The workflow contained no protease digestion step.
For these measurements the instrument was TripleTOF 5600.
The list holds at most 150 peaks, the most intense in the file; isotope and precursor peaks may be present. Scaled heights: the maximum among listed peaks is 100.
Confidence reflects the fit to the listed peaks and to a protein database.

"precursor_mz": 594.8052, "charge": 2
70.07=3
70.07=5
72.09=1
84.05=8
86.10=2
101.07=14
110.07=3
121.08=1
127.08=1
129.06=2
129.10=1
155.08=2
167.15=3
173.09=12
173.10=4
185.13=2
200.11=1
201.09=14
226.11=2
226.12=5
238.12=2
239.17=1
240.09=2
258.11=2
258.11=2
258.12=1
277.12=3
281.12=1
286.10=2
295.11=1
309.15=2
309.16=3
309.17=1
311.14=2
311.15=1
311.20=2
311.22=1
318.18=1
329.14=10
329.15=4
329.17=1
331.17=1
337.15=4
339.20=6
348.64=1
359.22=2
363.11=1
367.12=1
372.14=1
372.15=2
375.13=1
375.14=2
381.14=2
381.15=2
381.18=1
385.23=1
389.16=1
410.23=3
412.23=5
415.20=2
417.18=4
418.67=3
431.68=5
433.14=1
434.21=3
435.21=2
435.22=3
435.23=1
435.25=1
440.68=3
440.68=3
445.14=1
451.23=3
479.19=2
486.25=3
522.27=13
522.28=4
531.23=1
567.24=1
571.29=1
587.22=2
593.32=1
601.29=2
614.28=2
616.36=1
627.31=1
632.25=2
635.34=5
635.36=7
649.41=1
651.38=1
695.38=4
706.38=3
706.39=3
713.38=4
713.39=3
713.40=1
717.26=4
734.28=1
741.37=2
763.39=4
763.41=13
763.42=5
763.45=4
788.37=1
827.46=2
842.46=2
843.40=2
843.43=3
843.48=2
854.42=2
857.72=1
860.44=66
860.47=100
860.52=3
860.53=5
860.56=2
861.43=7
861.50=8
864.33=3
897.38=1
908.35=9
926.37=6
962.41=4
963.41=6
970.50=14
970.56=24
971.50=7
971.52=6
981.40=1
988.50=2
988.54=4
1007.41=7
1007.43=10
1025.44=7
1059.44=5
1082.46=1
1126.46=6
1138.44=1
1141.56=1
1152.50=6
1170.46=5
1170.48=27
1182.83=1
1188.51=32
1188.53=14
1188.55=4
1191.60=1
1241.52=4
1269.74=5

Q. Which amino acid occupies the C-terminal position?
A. Phenylalanine, i.e. F.

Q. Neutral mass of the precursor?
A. M = (m/z − 1.00728) × 2 = 1187.596 Da.

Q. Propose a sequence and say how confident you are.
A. AEQPGALAREF
Certainty: 0.99

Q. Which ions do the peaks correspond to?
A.
Imm-P: 70.07
Imm-L/I: 86.10
Imm-Q: 101.07
a2: 173.09
b2: 201.09
y2-H2O: 277.12
y5-H2O^2+: 309.17
b3-H2O: 311.14
y5^2+: 318.18
b3: 329.14
internal-PGAL: 339.20
y3: 451.23
y9-NH3^2+: 486.25
y4: 522.27
y5: 635.36
y6: 706.39
y7: 763.41
y8-H2O: 842.46
y8-NH3: 843.43
y8: 860.47
y9-H2O: 970.50
y9-H2O 13C: 971.50
y9: 988.50

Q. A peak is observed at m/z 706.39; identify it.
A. The annotation at m/z 706.39 is y6, which stands for the last 6 residues (ALAREF), charge 1+.

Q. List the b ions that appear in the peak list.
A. b2 and b3.